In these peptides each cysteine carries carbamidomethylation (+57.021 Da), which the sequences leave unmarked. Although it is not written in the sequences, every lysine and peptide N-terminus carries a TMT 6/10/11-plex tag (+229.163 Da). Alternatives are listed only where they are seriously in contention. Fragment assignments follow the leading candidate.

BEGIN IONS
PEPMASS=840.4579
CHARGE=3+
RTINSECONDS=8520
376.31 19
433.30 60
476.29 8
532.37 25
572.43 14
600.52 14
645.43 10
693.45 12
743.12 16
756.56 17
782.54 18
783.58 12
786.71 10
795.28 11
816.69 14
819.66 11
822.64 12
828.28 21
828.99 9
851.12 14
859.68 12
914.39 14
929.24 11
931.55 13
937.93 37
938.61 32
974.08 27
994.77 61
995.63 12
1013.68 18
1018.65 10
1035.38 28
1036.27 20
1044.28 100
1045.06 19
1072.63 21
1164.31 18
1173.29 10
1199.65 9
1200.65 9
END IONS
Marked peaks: 476.29 is y4, 819.66 is y7, 795.28 is y15++, 937.93 is y18++, 931.55 is b7, 1018.65 is b8, 786.71 is b14++, 851.12 is b15++, 1173.29 is b21++, 572.43 is y5-NH3, 1013.68 is b18-H2O++, 1164.31 is b21-H2O++
Interpretation: TAMIATISPAASNIEETLSTLR (very likely, 90%)
Modified residues: only the fixed ones
Elemental formula: C105[13C]4H188N27[15N]O37S
Intensity explained: 22%
Backbone bonds with an ion: 7 of 21
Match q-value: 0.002
Protein's organism: Homo sapiens
Residues whose order the peaks leave open: T1-I4, A5-I7, P9-I14, E16-L18, S19-L21

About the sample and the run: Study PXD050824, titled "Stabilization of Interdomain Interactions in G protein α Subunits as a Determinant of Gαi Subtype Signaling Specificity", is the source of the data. Organism: Homo sapiens. Digestion of the proteins employed trypsin. Tandem mass spectra were obtained on Orbitrap Fusion by means of CID fragmentation. The fragment scans are low resolution (about ±0.5 m/z).